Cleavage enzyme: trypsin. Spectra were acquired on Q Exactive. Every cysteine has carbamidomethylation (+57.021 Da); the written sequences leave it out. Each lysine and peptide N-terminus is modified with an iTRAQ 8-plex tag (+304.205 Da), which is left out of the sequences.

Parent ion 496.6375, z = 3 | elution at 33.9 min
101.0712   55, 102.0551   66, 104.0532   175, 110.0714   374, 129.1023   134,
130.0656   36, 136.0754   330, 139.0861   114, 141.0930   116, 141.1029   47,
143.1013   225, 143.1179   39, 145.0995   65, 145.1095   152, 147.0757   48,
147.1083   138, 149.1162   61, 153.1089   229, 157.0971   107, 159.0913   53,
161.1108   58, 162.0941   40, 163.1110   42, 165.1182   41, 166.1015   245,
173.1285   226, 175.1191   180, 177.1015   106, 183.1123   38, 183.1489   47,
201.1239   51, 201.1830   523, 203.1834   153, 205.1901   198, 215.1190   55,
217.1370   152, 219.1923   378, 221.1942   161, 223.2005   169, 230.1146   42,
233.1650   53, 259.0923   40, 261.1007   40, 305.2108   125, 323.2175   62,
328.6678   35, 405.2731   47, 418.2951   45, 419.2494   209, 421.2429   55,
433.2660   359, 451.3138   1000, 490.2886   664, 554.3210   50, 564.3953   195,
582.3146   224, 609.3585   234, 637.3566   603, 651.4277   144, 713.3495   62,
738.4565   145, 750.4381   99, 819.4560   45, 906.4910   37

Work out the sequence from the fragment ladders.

Since the precursor at m/z 496.6375 has charge 3+, its neutral mass is 1486.891 Da.

y series, reading in from the C-terminus, initial value water plus a proton (19.018):
y1 451.3138: +432.2960 = K(+304.21)
y2 564.3953: +113.0815 = L/I
y3 651.4277: +87.0324 = S
y4 738.4565: +87.0288 = S
Step from the last y ion to MH+: 749.44 = residues not identified by this step

Beginning at a proton (1.007), read the b ions from the N-terminus:
b1 433.2660: +432.2587 = Q with the terminal +304.21
b2 490.2886: +57.0226 = G
b3 637.3566: +147.0680 = F
b4 750.4381: +113.0815 = L/I

Result: QGFISSLK, 1486.897 Da (calculated). These steps cannot tell L from I.

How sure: confident
Peak identities:
m/z 451.3138: y(1)
m/z 490.2886: b(2)
m/z 637.3566: b(3)
m/z 433.2660: b(1)
m/z 609.3585: a(3)
m/z 564.3953: y(2)
m/z 738.4565: y(4)
m/z 651.4277: y(3)
m/z 305.2108: tag ion
m/z 750.4381: b(4)
m/z 101.0712: Q immonium
m/z 405.2731: a(1)
m/z 819.4560: b(5)-18
m/z 906.4910: b(6)-18